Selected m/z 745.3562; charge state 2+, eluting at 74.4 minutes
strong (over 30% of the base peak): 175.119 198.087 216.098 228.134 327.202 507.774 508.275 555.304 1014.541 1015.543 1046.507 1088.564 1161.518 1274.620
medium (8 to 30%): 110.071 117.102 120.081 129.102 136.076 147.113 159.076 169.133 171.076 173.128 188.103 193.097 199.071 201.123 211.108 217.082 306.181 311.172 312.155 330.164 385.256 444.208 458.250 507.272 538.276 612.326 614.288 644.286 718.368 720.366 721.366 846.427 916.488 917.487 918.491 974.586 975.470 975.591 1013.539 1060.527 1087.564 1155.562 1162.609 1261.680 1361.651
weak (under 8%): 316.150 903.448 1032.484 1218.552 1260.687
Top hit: [+57.0215]-ASLDAEQYPPWR
Probability: 85%
Close rivals: n/a
Formula: C67H96N18O21 | Explained intensity: 31% | Cleavages seen: 9 of 11 | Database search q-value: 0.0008 | Taxon: Bos taurus | Neutral mass: 1488.698 Da
Fragment ions: 555.304 (y4), 198.087 (b2-H2O), 1046.507 (y8), 1274.620 (y10), 175.119 (y1), 216.098 (b2), 718.368 (y5), 846.427 (y6), 444.208 (b4), 975.470 (y7), 538.276 (y4-NH3), 1361.651 (y11), 458.250 (y3), 136.076 (Imm-Y), 188.103 (a2), 311.172 (b3-H2O), 644.286 (b6), 316.150 (internal-SLD)

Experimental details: The sample was sourced from Bos taurus. The sample: material: rod outer segment membranes. Digestion of the proteins employed trypsin. How were the spectra acquired? On Orbitrap Exploris 480, using HCD.